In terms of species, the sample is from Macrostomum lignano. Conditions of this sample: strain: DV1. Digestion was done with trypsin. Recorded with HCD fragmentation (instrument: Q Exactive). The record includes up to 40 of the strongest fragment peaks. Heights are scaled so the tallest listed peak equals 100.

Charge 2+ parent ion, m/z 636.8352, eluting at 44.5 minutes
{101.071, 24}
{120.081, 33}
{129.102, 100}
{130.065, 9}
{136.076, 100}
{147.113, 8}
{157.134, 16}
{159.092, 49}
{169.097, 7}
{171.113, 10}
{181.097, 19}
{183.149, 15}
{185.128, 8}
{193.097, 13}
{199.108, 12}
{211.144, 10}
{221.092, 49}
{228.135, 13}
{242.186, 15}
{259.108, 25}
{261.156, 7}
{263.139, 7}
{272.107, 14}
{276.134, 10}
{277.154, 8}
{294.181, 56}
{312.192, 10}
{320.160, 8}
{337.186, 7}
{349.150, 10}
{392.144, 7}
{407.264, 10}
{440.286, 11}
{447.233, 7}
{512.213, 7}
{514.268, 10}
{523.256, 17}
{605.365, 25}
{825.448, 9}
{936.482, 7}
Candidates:
#1 YGVQGYPTIKF | 99%
Modifications: none; Mass error: +0.6 ppm; Intensity explained: 56%; Bonds covered: 6 of 10; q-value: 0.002; Order not shown by the fragments: Y1-G2, G5-Y6, P7-T8, K10-F11
Marked peaks:
ion	m/z
immonium Q	101.071
immonium F	120.081
immonium Y	136.076
internal-PT-CO	171.113
internal-PT-H2O	181.097
a2	193.097
internal-PT	199.108
b2	221.092
internal-VQ	228.135
internal-IK	242.186
y2-NH3	277.154
y2	294.181
internal-PTI	312.192
b3	320.160
internal-QGY	349.150
y3	407.264
internal-PTIK	440.286
y5	605.365
y7	825.448
y8-NH3	936.482